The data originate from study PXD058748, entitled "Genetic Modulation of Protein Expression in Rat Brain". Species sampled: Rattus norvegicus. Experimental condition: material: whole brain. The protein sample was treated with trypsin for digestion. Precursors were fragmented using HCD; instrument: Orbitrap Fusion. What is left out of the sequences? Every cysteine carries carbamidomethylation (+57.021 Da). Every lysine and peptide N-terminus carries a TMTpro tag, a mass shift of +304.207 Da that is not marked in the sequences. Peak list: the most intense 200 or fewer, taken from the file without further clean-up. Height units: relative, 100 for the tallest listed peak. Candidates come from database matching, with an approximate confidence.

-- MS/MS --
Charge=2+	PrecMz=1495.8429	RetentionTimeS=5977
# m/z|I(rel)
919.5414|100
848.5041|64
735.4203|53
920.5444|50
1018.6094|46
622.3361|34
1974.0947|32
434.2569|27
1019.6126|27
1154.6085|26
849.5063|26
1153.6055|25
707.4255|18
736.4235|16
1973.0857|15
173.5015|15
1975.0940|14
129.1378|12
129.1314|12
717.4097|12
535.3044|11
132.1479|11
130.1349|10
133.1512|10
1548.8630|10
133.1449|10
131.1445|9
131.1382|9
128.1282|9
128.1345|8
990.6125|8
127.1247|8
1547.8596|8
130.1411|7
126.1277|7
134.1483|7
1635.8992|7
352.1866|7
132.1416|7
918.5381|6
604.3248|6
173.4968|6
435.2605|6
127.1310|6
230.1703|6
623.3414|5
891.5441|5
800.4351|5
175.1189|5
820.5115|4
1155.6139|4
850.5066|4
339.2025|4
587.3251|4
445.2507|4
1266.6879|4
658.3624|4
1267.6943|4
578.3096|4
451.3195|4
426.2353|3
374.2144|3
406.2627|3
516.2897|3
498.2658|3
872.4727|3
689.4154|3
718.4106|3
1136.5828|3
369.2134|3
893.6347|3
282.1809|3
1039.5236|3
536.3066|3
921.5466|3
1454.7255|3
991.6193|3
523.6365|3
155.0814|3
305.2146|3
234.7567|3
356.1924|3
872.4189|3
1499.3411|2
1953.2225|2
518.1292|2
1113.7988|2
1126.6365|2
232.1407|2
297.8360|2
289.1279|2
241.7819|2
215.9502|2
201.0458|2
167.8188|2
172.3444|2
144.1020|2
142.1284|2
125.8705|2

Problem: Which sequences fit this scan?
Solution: ETSLLAVPGALSPLAIPNAAAAAAAAAAGR [strong]

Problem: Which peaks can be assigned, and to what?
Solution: reporter (126.1277), reporter (127.1247), reporter (127.1310), reporter (128.1282), reporter (128.1345), reporter (129.1314), reporter (129.1378), reporter (130.1349), reporter (130.1411), reporter (131.1382), reporter (131.1445), reporter (132.1416), reporter (132.1479), reporter (133.1449), reporter (133.1512), reporter (134.1483), internal PG (155.0814), y1 (175.1189), y2 (232.1407), internal PLA (282.1809), intact tag (305.2146), internal PGAL (339.2025), internal ALSP (369.2134), y4 (374.2144), a1 (406.2627), internal PGALS (426.2353), b1 (434.2569), b1 isotope (435.2605), y5 (445.2507), y6 (516.2897), b2 (535.3044), b2 isotope (536.3066), y7 (587.3251), b3-H2O (604.3248), b3 (622.3361), b3 isotope (623.3414), y8 (658.3624), a4 (707.4255), b4-H2O (717.4097), b4-H2O isotope (718.4106), b4 (735.4203), b4 isotope (736.4235), y10 (800.4351), a5 (820.5115), b5 (848.5041), b5 isotope (849.5063), b5 2nd isotope (850.5066), a6 (891.5441), b6 (919.5414), b6 isotope (920.5444), b6 2nd isotope (921.5466), a7 (990.6125), a7 isotope (991.6193), b7 (1018.6094), b7 isotope (1019.6126), y13-NH3 (1039.5236), y14-NH3 (1136.5828), y14 (1153.6055), y14 isotope (1154.6085), y14 2nd isotope (1155.6139), y15 (1266.6879), y15 isotope (1267.6943), y18 (1547.8596), y18 isotope (1548.8630), y23 (1973.0857), y23 isotope (1974.0947), y23 2nd isotope (1975.0940)

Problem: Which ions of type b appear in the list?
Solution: b1, b2, b3, b4, b5, b6 and b7.